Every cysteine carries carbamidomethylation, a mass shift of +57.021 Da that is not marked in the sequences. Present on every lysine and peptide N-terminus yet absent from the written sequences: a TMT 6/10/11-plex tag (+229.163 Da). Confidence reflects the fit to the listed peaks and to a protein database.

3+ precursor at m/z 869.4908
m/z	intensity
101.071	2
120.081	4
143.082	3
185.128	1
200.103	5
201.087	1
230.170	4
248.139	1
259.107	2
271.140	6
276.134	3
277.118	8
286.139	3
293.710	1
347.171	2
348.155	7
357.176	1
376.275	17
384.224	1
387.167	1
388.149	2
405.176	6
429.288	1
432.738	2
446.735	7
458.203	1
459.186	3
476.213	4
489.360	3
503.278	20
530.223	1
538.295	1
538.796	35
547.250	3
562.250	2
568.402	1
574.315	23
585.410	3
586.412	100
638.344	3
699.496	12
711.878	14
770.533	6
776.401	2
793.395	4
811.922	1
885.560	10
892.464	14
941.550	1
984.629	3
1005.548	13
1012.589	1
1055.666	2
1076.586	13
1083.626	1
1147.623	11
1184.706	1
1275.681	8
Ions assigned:
imm. Q	101.071
imm. F	120.081
internal AA	143.082
internal LA	185.128
internal AQ	200.103
internal EA	201.087
cleaved tag	230.170
internal QF-CO	248.139
internal FE-H2O	259.107
internal AAQ	271.140
internal QF	276.134
internal FE	277.118
internal AVD	286.139
y3^2	293.710
internal AQF	347.171
internal FEA	348.155
internal AVDA	357.176
y1	376.275
internal LAAQ	384.224
internal QFE-H2O	387.167
internal QFE	405.176
internal AQFE	476.213
y2	489.360
y3-H2O	568.402
y3	586.412
y4	699.496
y5	770.533
b5	793.395
y6	885.560
b6	892.464
b7-CH4SO	941.550
y7	984.629
b7	1005.548
b8-CH4SO	1012.589
y8	1055.666
b8	1076.586
b9-CH4SO	1083.626
b9	1147.623
y9	1184.706
b10	1275.681
Peptide: IM(ox)TSDVLAAQFEAVDAIPLK 0.99
Theoretical neutral mass: 2605.4443 Da | Explained intensity: 70% | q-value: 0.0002 | Source protein: C4-dicarboxylate ABC transporter (DQK91_02275, A0A6P1ZQB6) | Organism: Oceanidesulfovibrio marinus

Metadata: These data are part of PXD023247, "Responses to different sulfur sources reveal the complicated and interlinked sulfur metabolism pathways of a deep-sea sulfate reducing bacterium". In terms of species, the sample is from Oceanidesulfovibrio marinus. Protease used: trypsin. Instrument: Q Exactive Plus, HCD.